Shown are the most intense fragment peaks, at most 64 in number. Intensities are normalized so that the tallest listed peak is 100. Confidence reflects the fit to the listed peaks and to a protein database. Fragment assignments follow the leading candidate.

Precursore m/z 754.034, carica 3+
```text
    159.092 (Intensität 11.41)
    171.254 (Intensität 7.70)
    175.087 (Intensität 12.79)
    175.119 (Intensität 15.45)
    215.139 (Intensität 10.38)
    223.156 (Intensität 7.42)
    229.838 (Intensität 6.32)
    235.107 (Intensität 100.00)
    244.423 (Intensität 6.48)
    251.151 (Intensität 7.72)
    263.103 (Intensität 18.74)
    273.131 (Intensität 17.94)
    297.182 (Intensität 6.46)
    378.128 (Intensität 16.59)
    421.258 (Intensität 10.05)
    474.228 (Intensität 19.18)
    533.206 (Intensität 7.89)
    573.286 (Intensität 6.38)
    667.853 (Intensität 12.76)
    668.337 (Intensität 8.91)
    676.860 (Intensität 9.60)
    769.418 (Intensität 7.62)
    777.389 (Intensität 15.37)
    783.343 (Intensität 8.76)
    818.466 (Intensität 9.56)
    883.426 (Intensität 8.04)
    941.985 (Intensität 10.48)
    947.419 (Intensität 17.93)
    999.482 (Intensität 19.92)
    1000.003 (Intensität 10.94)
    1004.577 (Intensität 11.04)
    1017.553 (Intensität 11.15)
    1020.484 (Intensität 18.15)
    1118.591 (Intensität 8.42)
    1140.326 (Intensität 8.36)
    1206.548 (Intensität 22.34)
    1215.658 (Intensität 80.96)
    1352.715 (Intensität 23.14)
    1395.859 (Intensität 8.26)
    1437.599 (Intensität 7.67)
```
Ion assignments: y1 = 175.119, y9 = 1017.553, y10 = 1118.591, y11 = 1215.658, y12 = 1352.715, y12^2 = 676.860, y15^2 = 818.466, y17^2 = 941.985, b2 = 263.103, b3 = 378.128, y12-H2O^2 = 667.853, a2 = 235.107, int(TL) = 215.139, int(IH-CO) = 223.156, int(IH) = 251.151, int(VAIH) = 421.258
Match: DFDSC[+57.0215]VAIHPTSAEELVTLR
Assignment confidence: 90%
Other possibilities: none
PTMs: carbamidomethylation on C5
Monoisotopic mass: 2259.0841 Da
Bond coverage: 8 of 19
Measured neutral mass: 2259.080 Da

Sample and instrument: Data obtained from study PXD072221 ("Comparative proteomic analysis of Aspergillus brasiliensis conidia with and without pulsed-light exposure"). Sample source (organism): Aspergillus brasiliensis CBS 101740. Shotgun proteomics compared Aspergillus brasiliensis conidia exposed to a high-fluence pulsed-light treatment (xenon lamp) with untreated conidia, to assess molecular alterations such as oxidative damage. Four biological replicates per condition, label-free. Conditions of this sample: strain: CBS 101740; material: conidia; treatment: untreated control; dose: 0 J/cm2. Enzyme: trypsin. The spectra were recorded on Q Exactive HF.